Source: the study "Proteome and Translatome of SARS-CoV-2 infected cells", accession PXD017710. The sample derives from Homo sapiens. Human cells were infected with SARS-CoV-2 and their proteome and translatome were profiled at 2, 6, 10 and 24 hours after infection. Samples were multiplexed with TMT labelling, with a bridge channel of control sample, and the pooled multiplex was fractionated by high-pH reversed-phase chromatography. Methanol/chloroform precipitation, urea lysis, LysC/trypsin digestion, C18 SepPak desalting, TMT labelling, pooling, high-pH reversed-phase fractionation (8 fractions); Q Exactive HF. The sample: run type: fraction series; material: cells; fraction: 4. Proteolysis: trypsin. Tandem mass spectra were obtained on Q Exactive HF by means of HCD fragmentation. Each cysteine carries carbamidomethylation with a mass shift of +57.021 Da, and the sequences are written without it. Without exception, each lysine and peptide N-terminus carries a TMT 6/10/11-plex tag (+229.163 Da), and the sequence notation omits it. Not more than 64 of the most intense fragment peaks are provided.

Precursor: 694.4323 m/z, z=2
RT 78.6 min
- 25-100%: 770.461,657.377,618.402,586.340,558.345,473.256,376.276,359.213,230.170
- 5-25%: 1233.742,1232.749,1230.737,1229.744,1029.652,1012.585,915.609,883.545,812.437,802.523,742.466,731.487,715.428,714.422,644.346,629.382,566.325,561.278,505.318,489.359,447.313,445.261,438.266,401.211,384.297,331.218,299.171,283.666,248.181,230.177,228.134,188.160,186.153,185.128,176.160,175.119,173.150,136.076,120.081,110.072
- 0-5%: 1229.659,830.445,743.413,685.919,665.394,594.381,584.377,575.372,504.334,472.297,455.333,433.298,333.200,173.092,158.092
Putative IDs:
1. ENLAILEK | 0.50
2. ENLALLEK | 0.50
What each peak is under the best match:
185.128	int LA
228.134	int NL
230.170	cleaved tag
299.171	int NLA
331.218	a1
359.213	b1
376.276	y1
445.261	a2
473.256	b2
505.318	y2
558.345	a3
586.340	b3
618.402	y3
629.382	a4
657.377	b4
685.919	parent-17^2
731.487	y4
742.466	a5
770.461	b5
802.523	y5
883.545	b6
915.609	y6
1012.585	b7
1029.652	y7